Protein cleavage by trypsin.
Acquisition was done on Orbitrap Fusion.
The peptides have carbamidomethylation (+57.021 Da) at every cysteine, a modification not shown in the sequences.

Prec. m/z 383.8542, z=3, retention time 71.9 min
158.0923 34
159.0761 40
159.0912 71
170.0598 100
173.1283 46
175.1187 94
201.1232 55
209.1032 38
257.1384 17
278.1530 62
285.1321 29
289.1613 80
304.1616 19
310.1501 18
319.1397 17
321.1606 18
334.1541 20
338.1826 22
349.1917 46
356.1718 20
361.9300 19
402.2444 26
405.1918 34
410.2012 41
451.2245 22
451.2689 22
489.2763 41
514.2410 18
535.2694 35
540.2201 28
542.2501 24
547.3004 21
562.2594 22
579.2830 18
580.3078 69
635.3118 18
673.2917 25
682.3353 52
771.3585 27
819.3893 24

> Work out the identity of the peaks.
159.08 = b2, 159.09 = immonium W, 278.15 = y2, 310.15 = internal TAH, 349.19 = y3, 356.17 = internal AHF, 405.19 = internal FWA, 410.20 = y6^2, 535.27 = y4, 542.25 = internal AHFW, 682.34 = y5, 819.39 = y6

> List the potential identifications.
TGTAHFWAMK
Confidence: high, 99%
Another precursor seems to contribute: GPAHLALSLGGR/3 at m/z 383.56, with 175.12 = y1, 289.16 = y3, 402.24 = y4, 489.28 = y5, 547.30 = b6